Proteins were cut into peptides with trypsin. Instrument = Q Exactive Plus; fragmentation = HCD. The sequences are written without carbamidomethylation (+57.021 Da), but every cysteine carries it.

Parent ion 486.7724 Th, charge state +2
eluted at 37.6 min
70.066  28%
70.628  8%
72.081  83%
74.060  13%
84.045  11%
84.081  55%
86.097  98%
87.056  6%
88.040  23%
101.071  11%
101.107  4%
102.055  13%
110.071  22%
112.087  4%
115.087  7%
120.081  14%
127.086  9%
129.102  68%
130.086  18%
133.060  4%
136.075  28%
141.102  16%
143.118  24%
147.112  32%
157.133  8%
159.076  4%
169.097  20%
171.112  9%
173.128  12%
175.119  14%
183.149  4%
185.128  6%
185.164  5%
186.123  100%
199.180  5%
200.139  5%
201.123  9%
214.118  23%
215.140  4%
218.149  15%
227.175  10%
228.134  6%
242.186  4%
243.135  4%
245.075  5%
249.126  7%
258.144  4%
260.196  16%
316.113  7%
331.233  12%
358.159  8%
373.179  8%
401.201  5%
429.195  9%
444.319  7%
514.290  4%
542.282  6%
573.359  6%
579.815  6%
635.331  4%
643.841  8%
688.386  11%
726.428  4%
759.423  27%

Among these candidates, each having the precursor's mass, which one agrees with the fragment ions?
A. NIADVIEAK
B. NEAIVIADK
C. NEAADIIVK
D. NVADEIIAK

D
The matched b and y ions number 3 for A, 1 for B, 1 for C and 8 for D.

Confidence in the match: confident, 99%
Peak annotations: imm(V) (72.08), imm(E-18) (84.05), imm(K-17) (84.08), imm(L/I) (86.10), a1 (87.06), imm(D) (88.04), imm(K) (101.11), imm(E) (102.06), y1-18 (129.10), y1-17 (130.09), VA-28 internal (143.12), y1 (147.11), IA-28 internal (157.13), VA internal (171.11), IA internal (185.13), a2 (186.12), II-28 internal (199.18), y2-18 (200.14), y2-17 (201.12), b2 (214.12), EI-28 internal (215.14), y2 (218.15), II internal (227.18), EI internal (243.14), DE internal (245.08), ADE internal (316.11), y3 (331.23), DEI internal (358.16), ADEI internal (429.20), y4 (444.32), y5 (573.36), y6 (688.39), y7 (759.42)